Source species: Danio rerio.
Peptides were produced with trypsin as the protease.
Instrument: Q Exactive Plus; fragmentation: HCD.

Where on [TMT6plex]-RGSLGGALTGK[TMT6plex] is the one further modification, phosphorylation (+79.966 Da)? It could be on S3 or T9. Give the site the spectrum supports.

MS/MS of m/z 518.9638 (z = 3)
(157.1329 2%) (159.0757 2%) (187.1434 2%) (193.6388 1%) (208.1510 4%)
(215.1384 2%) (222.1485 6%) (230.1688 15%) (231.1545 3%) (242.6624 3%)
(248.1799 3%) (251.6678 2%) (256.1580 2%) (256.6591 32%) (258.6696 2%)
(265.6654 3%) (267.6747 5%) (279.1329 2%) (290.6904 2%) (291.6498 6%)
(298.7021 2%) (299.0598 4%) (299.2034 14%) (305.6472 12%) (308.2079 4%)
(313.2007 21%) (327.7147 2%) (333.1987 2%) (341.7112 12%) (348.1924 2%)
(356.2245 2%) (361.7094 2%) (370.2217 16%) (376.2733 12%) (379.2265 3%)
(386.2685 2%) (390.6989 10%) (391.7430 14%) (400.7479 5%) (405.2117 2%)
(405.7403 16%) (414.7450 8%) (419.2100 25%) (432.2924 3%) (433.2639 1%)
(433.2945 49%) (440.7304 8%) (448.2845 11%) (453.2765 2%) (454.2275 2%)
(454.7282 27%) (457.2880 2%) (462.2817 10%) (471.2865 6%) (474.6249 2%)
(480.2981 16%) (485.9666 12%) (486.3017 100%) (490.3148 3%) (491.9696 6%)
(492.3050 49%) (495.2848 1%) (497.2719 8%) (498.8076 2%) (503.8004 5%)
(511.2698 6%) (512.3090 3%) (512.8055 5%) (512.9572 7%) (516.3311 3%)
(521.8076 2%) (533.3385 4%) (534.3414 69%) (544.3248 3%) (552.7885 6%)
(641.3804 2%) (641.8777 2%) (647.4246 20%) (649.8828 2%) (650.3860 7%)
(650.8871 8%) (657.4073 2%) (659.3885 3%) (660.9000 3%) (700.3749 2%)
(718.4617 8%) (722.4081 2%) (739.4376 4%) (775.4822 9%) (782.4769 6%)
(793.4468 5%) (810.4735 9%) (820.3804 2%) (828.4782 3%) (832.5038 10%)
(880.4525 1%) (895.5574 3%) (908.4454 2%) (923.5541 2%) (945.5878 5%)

b6²⁺ at 419.2100, b7²⁺ at 454.7282 and y3 at 534.3414 can be matched with the modification on S3, but not with it on T9. The modification resides on S3; written in full, [TMT6plex]-RGS[Phospho]LGGALTGK[TMT6plex].

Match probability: 99%
Ion assignments:
int. TG	159.0757
int. LT-CO	187.1434
b1²⁺	193.6388
int. LT	215.1384
b2²⁺	222.1485
cleaved tag	230.1688
b3-H3PO4²⁺	256.6591
y3-H2O²⁺	258.6696
y3²⁺	267.6747
b3²⁺	305.6472
b4-H3PO4²⁺	313.2007
b5-H3PO4²⁺	341.7112
b6-H3PO4²⁺	370.2217
y1	376.2733
b1	386.2685
b5²⁺	390.6989
b7-H3PO4²⁺	405.7403
b6²⁺	419.2100
y2	433.2945
b7²⁺	454.7282
b8-H3PO4²⁺	462.2817
p-H3PO4³⁺	486.3017
b8²⁺	511.2698
b3-H3PO4	512.3090
b9-H3PO4²⁺	512.8055
p-H2O³⁺	512.9572
y3-H2O	516.3311
y3	534.3414
b9-H2O²⁺	552.7885
y4	647.4246
y5	718.4617
b6-H3PO4	739.4376
y6	775.4822
b7-H3PO4	810.4735
b6-NH3	820.3804
y7	832.5038
a7	880.4525
b7	908.4454
b8-H3PO4	923.5541
y8	945.5878